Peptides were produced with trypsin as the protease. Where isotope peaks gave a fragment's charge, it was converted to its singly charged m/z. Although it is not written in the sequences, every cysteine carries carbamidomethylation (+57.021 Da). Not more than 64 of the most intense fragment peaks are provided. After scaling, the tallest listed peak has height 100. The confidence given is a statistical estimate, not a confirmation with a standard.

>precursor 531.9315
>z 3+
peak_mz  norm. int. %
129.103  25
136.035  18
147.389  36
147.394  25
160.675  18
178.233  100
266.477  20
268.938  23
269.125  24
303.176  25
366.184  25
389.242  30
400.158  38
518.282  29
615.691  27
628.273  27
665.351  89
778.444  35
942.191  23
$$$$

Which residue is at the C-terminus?
It is lysine (K).

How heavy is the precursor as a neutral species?
Evaluating 3 × (m/z − 1.00728) gives 1592.773 Da.

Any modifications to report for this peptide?
No, nothing to report.

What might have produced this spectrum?
DHFIDSTLFELEK, probability 0.99

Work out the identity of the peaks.
129.10 (y1-H2O), 389.24 (y3), 400.16 (b3), 518.28 (y4), 628.27 (b5), 665.35 (y5), 778.44 (y6)

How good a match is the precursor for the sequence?
The error is +0.3 ppm, given a calculated m/z of 531.9314.

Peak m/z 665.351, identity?
m/z 665.351 = y5; the last 5 residues (FELEK), charge 1+.

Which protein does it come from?
NADPH-dependent diflavin oxidoreductase 1 (LOC113494677, A0A7E5VKQ7, Trichoplusia ni), residues 202 to 214.